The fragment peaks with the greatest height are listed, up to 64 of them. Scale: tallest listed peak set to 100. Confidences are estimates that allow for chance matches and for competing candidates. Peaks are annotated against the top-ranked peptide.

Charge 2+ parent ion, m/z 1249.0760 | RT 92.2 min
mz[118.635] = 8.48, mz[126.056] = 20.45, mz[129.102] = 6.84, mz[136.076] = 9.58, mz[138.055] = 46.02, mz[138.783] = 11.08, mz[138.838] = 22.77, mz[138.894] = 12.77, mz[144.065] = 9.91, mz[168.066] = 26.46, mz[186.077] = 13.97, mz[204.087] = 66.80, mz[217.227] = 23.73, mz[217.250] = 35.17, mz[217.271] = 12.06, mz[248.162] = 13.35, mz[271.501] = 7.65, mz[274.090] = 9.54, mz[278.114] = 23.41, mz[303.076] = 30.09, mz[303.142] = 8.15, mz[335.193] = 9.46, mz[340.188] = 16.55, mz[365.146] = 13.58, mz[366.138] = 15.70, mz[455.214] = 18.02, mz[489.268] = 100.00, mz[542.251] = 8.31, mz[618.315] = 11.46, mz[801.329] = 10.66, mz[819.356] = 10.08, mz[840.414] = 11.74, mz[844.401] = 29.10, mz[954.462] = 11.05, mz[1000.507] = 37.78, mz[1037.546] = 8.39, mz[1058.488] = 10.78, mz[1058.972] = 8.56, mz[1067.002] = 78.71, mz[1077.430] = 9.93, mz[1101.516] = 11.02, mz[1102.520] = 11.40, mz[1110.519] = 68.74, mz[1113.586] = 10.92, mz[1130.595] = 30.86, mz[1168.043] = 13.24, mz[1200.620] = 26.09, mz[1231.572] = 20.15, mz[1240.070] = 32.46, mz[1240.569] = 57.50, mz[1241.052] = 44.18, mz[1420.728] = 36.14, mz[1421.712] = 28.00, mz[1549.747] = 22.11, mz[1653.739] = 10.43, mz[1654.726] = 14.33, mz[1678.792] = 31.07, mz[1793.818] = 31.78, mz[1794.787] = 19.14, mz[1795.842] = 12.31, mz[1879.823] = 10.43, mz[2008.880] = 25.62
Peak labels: 248.162 = y2 +TK | 335.193 = y3 +S | 489.268 = y5 +PG | 618.315 = y6 +E | 844.401 = y8 +PE | 1000.507 = y9 +R | 1113.586 = y10 +I | 1200.620 = y11 +S | 1549.747 = y14 +EGY | 1678.792 = y15 +E | 1793.818 = y16 +D | 1067.002 = y19²⁺ +PEL | 1110.519 = y20²⁺ +S | 278.114 = b2 +YN | 365.146 = b3 +S | 819.356 = b7 | 1077.430 = b9 +EE | 1653.739 = b14 | 1879.823 = b16 +PE | 2008.880 = b17 +E | 129.102 = y1-H2O | 1058.488 = y19-NH3²⁺ | 1101.516 = y20-H2O²⁺ | 1240.070 = p-H2O²⁺ | 1240.569 = p-NH3²⁺ | 340.188 = PEL internal | 455.214 = PELD internal | 136.076 = immonium Y
Plausible peptides:
- YNSPELDEEGYSIRPEEPGSTK (99%)
Calculated monoisotopic mass: 2496.1292 Da; Explained intensity: 52%; Observed mass: 2496.137 Da; Residues the ladder does not order: Y1-N2, P4-L6, G10-Y11, P15-E16, P18-G19, T21-K22

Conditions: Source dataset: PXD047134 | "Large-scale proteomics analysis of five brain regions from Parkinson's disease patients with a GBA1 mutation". Sample organism: Homo sapiens. Experimental condition: material: brain tissue; clinical group: idiopathic Parkinson's disease. Digested with trypsin. Spectra from Q Exactive HF, fragmentation method HCD.